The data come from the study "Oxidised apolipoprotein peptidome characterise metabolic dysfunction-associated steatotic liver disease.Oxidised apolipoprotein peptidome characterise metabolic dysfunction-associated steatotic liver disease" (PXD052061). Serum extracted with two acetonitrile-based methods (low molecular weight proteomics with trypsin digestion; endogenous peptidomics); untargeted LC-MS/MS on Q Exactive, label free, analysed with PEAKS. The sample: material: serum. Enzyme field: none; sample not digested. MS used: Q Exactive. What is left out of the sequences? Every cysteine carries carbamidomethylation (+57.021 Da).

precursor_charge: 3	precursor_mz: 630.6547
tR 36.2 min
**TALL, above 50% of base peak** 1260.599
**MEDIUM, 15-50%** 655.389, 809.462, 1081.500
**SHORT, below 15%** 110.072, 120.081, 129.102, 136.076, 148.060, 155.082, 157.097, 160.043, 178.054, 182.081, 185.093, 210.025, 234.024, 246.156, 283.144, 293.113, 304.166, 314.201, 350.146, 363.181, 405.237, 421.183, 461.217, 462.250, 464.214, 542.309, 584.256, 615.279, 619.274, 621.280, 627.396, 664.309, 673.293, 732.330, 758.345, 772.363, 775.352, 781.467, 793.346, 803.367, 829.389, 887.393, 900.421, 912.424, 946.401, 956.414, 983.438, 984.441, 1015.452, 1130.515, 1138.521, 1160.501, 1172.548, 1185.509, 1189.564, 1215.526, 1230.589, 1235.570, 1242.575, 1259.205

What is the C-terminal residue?
Y (tyrosine).

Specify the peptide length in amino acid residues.
Its length is 18 residues.

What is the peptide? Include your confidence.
{"SRQLGLPGPPDVPDHAAY": "confident"}

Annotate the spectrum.
  809.46 b8
  655.39 b6
  1081.50 y10
  984.44 y9
  627.40 a6
  1235.57 y12
  673.29 y6
  542.31 b5
  781.47 a8
  1138.52 y11
  772.36 y7
  136.08 imm. Y
  110.07 imm. H
  464.21 internal PGPPD
  421.18 internal PDHA
  405.24 b8^2+
  182.08 y1
  461.22 y4
  350.15 internal PDH
  887.39 y8

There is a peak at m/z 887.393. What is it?
m/z 887.393 is y8: the last 8 residues (DVPDHAAY), charge 1+.

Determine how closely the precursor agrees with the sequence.
We calculate m/z 630.6550, so the error is -0.5 ppm.